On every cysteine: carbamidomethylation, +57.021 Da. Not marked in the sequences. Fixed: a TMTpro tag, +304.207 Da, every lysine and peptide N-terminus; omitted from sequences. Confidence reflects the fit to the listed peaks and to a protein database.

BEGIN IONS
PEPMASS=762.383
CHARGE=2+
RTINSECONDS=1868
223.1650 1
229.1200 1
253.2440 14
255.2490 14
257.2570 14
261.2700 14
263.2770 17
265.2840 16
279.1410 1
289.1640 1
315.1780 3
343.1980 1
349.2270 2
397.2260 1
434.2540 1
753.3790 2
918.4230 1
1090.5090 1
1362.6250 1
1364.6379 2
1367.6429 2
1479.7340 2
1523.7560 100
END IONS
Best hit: ETAGTSGSAPEGR, about even, 60%
Ions assigned:
918.4230: y10
1090.5090: y12
434.2540: b1
753.3790: precursor-H2O^2
1523.7560: precursor

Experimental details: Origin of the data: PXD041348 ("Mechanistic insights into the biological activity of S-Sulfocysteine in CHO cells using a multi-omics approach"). The analysed material came from Cricetulus griseus. Conditions of this sample: run type: fraction series; strain: CHO-K1 GS; material: cells; extract: tryptic peptides, high pH reversed-phase fraction; fraction: fraction 1. Proteins were cut into peptides with trypsin. Data were collected on timsTOF Pro.